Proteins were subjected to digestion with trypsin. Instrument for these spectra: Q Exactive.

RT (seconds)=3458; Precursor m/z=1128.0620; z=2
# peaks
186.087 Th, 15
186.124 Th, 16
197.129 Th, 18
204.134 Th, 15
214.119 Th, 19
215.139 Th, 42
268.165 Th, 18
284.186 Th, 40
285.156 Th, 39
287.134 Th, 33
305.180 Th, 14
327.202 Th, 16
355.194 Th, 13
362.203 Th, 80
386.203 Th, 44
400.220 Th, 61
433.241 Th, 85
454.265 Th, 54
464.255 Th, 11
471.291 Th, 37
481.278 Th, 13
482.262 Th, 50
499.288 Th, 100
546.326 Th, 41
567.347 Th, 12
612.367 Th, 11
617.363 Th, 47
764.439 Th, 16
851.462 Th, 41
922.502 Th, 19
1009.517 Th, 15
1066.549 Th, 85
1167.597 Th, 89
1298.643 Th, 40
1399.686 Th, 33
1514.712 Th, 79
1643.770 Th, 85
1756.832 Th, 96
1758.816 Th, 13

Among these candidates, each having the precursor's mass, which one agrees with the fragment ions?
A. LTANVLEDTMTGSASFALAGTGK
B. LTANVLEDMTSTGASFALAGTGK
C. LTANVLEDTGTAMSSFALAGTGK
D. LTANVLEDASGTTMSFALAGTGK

Which one? A, LTANVLEDTMTGSASFALAGTGK.

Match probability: 0.99
Labelled peaks:
  186.087 int(AN)
  186.124 y2-18
  197.129 b2-18
  204.134 y2
  214.119 int(NV)
  215.139 b2
  268.165 b3-18
  285.156 int(ANV)
  287.134 int(TAN)
  305.180 y3
  327.202 int(NVL)
  362.203 y4
  386.203 int(TANV)
  400.220 b4
  433.241 y5
  471.291 a5
  481.278 b5-18
  482.262 b5-17
  499.288 b5
  546.326 y6
  612.367 b6
  617.363 y7
  764.439 y8
  851.462 y9
  922.502 y10
  1009.517 y11
  1066.549 y12
  1167.597 y13
  1298.643 y14
  1399.686 y15
  1514.712 y16
  1643.770 y17
  1756.832 y18